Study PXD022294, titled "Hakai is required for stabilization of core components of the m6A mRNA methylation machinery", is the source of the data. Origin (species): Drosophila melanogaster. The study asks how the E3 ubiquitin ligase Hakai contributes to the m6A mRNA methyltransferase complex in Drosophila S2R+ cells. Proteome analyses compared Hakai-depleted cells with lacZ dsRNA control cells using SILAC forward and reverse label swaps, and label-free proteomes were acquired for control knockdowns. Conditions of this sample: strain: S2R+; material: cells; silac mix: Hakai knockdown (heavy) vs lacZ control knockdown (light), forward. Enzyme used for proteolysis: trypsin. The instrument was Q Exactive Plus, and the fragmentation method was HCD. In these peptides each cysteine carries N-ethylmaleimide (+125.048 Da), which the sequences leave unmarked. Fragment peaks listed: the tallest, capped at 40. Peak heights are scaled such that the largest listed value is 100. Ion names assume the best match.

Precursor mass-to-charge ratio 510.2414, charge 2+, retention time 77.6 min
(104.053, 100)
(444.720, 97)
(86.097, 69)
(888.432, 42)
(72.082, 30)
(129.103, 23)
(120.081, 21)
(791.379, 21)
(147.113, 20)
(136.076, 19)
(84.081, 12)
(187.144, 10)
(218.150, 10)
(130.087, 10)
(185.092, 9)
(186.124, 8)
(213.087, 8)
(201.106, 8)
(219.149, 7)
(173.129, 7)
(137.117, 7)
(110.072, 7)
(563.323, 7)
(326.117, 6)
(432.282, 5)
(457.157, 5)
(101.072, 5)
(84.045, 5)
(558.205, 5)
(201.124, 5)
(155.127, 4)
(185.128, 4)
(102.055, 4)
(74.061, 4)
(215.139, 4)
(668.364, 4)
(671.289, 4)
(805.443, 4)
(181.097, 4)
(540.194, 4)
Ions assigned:
147.113: y1 +K
218.150: y2 +A
432.282: y4 +TI
563.323: y5 +M
791.379: y6 +C
888.432: y7 +P
444.720: y7^2
457.157: b3 +MPC
129.103: y1-18
130.087: y1-17
201.124: y2-17
201.106: a2
185.128: internal IA
187.144: internal TI-28
215.139: internal TI
326.117: internal PC
558.205: internal PCMT
671.289: internal PCMTI
74.061: imm. T
84.081: imm. K-17
86.097: imm. L/I
104.053: imm. M
Ranking:
- MPCMTIAK: confident, 99%
Molecular formula: C43H74N10O12S3
Calculated mass: 1018.4650 Da
Error: +3.2 ppm
Share of listed intensity explained: 75%
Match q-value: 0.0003
From protein: Heat shock protein 60A (Hsp60A, O02649)
Order taken from the database: T5-I6